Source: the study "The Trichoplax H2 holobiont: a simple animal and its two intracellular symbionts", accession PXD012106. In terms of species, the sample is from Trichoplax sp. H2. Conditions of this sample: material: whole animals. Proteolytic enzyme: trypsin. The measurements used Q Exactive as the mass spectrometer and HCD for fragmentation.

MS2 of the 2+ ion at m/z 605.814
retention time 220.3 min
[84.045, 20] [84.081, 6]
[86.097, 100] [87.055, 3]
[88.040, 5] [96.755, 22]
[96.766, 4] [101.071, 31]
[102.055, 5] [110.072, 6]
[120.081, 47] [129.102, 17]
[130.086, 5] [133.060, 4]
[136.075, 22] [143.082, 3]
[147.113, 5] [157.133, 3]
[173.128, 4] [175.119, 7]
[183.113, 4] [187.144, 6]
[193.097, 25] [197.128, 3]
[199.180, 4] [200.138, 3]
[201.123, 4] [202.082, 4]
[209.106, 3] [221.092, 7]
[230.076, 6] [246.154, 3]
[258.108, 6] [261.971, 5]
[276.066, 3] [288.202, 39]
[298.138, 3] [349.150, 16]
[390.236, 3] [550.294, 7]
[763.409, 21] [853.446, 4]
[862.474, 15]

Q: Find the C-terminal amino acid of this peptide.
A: Arginine, symbol R.

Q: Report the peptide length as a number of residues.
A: Number of residues: 10.

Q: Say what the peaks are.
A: 84.045: Q-NH3 immonium; 86.097: L/I immonium; 87.055: N immonium; 88.040: D immonium; 101.071: Q immonium; 120.081: F immonium; 136.075: Y immonium; 175.119: y1; 193.097: a2; 221.092: b2; 288.202: y2; 349.150: b3; 550.294: y4; 763.409: y6; 862.474: y7

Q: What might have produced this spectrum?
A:
#1 GYQVNVFDIR (99%)

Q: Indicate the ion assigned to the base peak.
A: The m/z 86.097 peak is L/I immonium, meaning the immonium ion of leucine or isoleucine.

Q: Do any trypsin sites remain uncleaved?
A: None were missed.

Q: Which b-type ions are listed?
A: b2 and b3.

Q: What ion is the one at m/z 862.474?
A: m/z: 862.474 | Ion: y7 | Description: the last 7 residues (VNVFDIR), charge 1+